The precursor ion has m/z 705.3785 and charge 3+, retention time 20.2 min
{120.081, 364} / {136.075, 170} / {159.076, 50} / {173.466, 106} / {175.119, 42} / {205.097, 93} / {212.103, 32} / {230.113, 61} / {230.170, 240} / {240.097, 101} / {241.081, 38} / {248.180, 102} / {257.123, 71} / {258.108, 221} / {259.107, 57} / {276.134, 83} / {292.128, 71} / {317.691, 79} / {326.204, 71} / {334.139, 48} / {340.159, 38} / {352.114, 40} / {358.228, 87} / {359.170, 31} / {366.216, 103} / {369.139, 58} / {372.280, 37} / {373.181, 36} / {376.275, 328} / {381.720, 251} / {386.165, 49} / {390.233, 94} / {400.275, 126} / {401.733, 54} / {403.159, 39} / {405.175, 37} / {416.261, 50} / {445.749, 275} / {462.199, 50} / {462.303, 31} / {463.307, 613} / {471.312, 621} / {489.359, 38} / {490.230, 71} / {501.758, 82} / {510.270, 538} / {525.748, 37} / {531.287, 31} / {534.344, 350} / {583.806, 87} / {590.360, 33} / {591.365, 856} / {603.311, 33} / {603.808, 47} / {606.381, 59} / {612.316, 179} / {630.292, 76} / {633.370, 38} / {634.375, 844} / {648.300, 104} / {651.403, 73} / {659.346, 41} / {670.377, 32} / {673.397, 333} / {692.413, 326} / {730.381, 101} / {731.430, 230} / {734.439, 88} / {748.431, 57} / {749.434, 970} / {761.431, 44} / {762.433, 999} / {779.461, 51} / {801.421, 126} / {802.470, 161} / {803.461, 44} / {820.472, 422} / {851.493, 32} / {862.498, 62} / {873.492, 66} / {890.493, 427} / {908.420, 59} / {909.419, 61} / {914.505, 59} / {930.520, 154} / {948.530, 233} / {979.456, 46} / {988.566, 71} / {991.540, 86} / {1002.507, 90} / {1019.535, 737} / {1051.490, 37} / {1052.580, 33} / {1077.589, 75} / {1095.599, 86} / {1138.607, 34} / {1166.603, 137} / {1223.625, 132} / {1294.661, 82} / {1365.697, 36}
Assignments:
376.275: y(1) +K[+229.1629]
463.307: y(2) +S
534.344: y(3) +A
591.365: y(4) +G
692.413: y(5) +T
749.434: y(6) +G
820.472: y(7) +A
948.530: y(9) +GA
1095.599: y(10) +F
400.275: b(2) +[+229.1629]-GI
471.312: b(3) +A
634.375: b(4) +Y
762.433: b(5) +Q
890.493: b(6) +Q
1019.535: b(7) +E
1166.603: b(8) +F
1223.625: b(9) +G
1294.661: b(10) +A
1365.697: b(11) +A
731.430: y(6)-H2O
366.216: y(6)-H2O++
401.733: y(7)-H2O++
873.492: y(8)-H2O
930.520: y(9)-H2O
1077.589: y(10)-H2O
1002.507: b(7)-NH3
372.280: a(2)
606.381: a(4)
734.439: a(5)
862.498: a(6)
991.540: a(7)
1138.607: a(8)
159.076: int(GT)
205.097: int(FG)
212.103: int(AGT-H2O)
230.113: int(AGT)
240.097: int(QE-H2O)
257.123: int(QQ)
258.108: int(QE)
276.134: int(FGA)
292.128: int(YQ)
334.139: int(EFG)
386.165: int(QQE)
405.175: int(QEF)
462.199: int(QEFG)
120.081: imm. F
136.075: imm. Y
230.170: intact tag
Assignment: [+229.1629]-GIAYQQEFGAAGTGASK[+229.1629] (99%)
Chemical formula: C88[13C]8H150N22[15N]2O29
Error: -3.4 ppm
Share of listed intensity explained: 72%
Bonds covered: 15 of 16
Source protein: 1,3-beta-glucanosyltransferase (CTHT_0068680, G0SH48)
Species: Chaetomium thermophilum
Measured neutral mass: 2113.114 Da
Residues the ladder does not order: G1-I2

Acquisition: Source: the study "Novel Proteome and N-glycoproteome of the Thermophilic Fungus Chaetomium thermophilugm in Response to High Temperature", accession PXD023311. Organism: Thermochaetoides thermophila. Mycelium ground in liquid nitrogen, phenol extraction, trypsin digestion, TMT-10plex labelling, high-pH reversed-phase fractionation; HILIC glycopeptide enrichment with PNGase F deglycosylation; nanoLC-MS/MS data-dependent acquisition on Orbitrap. Experimental condition: strain: CGMCC 3.17990; material: mycelium; medium: CCM medium; time: 3 days growth; temperature: 30, 50 and 55 °C mixed in one TMT set; fraction: 6. The protease here was trypsin. Spectra from Q Exactive Plus, fragmentation method HCD.